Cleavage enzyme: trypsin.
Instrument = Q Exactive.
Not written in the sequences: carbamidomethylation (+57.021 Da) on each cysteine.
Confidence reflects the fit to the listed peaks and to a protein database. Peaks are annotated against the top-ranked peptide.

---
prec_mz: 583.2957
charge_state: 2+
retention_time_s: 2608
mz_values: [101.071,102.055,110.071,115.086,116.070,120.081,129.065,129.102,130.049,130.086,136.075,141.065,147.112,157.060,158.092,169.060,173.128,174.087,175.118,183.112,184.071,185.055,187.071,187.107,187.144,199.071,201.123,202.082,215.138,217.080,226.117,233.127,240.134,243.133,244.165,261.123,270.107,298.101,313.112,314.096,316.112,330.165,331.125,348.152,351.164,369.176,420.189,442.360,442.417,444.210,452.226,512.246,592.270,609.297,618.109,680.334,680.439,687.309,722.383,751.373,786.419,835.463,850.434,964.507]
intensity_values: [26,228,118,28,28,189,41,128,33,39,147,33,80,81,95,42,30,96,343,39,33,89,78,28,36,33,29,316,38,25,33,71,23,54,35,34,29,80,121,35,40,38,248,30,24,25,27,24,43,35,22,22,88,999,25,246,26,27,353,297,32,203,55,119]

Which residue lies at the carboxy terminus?
That is arginine (R).

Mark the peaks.
175.118  y1
512.246  y4
609.297  y5
722.383  y6
835.463  y7
964.507  y8
202.082  b2
331.125  b3
444.210  b4
158.092  y1-NH3
592.270  y5-NH3
184.071  b2-H2O
185.055  b2-NH3
313.112  b3-H2O
314.096  b3-NH3
174.087  a2
199.071  int SE-H2O
215.138  int EL-CO
217.080  int SE
233.127  int PY-CO
243.133  int EL
261.123  int PY
330.165  int SEL
348.152  int PYS
102.055  immonium E
136.075  immonium Y

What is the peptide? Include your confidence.
* NSELLPYSSR: high, 99%
Probably co-isolated: EGEVAGSVFDR (2+), giving b2 187.071, b3 316.112, y6 680.334, y7 751.373, y8 850.434